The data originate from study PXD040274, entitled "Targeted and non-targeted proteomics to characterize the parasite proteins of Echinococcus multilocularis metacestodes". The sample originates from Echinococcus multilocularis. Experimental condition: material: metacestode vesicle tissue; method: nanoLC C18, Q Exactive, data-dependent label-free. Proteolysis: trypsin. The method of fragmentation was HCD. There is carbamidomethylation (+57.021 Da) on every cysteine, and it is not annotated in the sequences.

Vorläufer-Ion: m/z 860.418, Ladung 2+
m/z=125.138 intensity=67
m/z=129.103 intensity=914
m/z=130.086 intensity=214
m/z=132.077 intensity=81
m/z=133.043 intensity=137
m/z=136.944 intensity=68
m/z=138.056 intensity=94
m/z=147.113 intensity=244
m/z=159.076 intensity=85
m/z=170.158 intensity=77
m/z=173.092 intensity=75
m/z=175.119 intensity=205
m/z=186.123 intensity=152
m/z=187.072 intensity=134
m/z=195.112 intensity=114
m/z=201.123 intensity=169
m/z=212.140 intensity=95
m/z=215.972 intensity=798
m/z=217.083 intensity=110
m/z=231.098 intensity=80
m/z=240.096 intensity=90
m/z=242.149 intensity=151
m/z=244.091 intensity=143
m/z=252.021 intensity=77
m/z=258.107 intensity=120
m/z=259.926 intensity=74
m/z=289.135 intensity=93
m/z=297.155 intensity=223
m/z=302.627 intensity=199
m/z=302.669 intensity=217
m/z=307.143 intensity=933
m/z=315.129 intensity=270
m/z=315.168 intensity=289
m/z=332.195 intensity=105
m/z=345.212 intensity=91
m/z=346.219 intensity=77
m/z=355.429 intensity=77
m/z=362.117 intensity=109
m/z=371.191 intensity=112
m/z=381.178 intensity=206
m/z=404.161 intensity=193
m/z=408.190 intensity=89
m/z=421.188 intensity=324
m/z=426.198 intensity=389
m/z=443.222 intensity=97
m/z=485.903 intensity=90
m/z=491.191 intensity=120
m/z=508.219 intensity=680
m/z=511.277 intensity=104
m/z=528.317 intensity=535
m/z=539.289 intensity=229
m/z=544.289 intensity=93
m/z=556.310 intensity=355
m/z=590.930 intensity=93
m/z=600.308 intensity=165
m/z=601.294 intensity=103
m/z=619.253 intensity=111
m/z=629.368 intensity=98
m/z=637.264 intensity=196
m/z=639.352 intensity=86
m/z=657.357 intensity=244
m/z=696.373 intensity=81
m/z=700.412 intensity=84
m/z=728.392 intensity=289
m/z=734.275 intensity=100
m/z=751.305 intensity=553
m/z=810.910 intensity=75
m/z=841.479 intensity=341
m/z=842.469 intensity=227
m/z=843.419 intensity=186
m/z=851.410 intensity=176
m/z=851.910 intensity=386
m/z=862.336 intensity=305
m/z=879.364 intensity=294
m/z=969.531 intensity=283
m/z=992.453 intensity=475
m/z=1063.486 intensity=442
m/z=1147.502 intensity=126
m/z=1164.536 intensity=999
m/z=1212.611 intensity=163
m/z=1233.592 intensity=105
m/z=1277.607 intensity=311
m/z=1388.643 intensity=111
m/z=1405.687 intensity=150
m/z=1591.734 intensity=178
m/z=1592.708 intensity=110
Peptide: KGEQITALQNESNCK, secure
Modifications: only the fixed ones; Monoisotopic mass: 1718.8257 Da; Intensity explained: 74%; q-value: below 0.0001; Precursor neutral mass: 1718.821 Da; Order taken from the database: none
Matched peaks: 129.103 = y1-H2O; 130.086 = y1-NH3; 133.043 = immonium C(cam); 147.113 = y1; 159.076 = int(GE-CO); 173.092 = int(TA); 186.123 = b2; 187.072 = int(GE); 217.083 = int(ES); 240.096 = int(EQ-H2O); 242.149 = int(QI); 244.091 = int(NE); 258.107 = int(EQ); 289.135 = y2-H2O; 297.155 = b3-H2O; 307.143 = y2; 315.129 = int(GEQ); 315.168 = b3; 371.191 = int(EQI); 404.161 = y3-NH3; 421.188 = y3; 426.198 = b4-NH3; 443.222 = b4; 491.191 = y4-NH3; 508.219 = y4; 528.317 = a5; 539.289 = b5-NH3; 556.310 = b5; 619.253 = y5-H2O; 637.264 = y5; 639.352 = b6-H2O; 657.357 = b6; 728.392 = b7; 734.275 = y6-NH3; 751.305 = y6; 841.479 = b8; 851.410 = prec-H2O++; 851.910 = prec-NH3++; 862.336 = y7-NH3; 879.364 = y7; 969.531 = b9; 992.453 = y8; 1063.486 = y9; 1147.502 = y10-NH3; 1164.536 = y10; 1212.611 = b11; 1277.607 = y11; 1388.643 = y12-NH3; 1405.687 = y12; 1591.734 = y14